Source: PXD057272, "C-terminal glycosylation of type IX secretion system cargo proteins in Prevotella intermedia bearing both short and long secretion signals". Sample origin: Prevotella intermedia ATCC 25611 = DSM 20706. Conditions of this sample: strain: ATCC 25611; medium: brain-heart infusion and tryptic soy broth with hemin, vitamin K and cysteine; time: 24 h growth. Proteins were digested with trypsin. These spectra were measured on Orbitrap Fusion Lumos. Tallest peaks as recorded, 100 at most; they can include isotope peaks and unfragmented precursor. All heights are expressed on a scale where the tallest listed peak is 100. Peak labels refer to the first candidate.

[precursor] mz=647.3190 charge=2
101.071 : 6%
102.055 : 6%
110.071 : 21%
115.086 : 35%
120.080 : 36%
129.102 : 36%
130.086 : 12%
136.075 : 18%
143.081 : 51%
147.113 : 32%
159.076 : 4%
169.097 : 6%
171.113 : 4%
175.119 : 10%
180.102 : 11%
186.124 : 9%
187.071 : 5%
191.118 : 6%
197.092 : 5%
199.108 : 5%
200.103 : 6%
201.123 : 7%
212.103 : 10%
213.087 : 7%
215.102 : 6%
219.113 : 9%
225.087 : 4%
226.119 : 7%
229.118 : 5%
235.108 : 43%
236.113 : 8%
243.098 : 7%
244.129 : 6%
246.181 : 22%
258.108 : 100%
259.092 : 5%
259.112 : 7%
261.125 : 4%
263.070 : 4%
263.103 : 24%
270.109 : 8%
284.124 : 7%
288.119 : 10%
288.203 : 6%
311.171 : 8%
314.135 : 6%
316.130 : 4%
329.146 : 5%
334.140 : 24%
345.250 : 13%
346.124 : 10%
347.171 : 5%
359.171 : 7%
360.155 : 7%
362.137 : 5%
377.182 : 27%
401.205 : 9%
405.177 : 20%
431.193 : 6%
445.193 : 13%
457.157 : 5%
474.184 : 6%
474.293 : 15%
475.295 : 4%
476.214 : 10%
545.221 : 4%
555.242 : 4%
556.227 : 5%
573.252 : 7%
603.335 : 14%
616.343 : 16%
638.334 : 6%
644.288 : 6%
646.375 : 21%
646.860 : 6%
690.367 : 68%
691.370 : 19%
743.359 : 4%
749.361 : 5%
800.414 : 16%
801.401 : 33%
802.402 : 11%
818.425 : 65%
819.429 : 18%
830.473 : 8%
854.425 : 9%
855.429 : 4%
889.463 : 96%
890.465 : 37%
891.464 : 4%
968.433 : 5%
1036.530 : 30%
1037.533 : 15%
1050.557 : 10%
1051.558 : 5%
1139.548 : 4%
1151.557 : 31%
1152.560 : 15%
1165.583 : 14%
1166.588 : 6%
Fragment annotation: 147.113 (y1+ +K) | 246.181 (y2+ +V) | 345.250 (y3+ +V) | 474.293 (y4+ +E) | 603.335 (y5+ +E) | 690.367 (y6+ +S) | 818.425 (y7+ +Q) | 889.463 (y8+ +A) | 1036.530 (y9+ +F) | 1151.557 (y10+ +D) | 143.081 (b2+ +AA) | 258.108 (b3+ +D) | 405.177 (b4+ +F) | 476.214 (b5+ +A) | 129.102 (y1-H2O+) | 130.086 (y1-NH3+) | 800.414 (y7-H2O+) | 801.401 (y7-NH3+) | 401.205 (y7-NH3++) | 115.086 (a2+) | 377.182 (a4+) | 159.076 (int(AD-CO)) | 187.071 (int(AD)) | 191.118 (int(FA-CO)) | 200.103 (int(AQ)) | 201.123 (int(EV-CO)) | 219.113 (int(FA)) | 229.118 (int(EV)) | 235.108 (int(DF-CO)) | 259.092 (int(EE)) | 263.103 (int(DF)) | 334.140 (int(ADF)) | 346.124 (int(SEE)) | 347.171 (int(FAQ)) | 445.193 (int(SEEV)) | 474.184 (int(QSEE)) | 101.071 (immonium Q) | 102.055 (immonium E) | 120.080 (immonium F) | 236.113 (int(DF-CO) 13C) | 259.112 (b3+ 13C) | 475.295 (y4+ 13C) | 691.370 (y6+ 13C) | 802.402 (y7-NH3+ 13C) | 819.429 (y7+ 13C) | 890.465 (y8+ 13C) | 891.464 (y8+ 13C2) | 1037.533 (y9+ 13C) | 1152.560 (y10+ 13C)
Suggested sequence: AADFAQSEEVVK (prob. 99%)
Mods: none | Chemical formula: C56H88N14O21 | Calculated monoisotopic mass: 1292.6248 Da | Error: -1.1 ppm | Share of listed intensity explained: 74% | Taxon: Prevotella intermedia | Precursor neutral mass: 1292.623 Da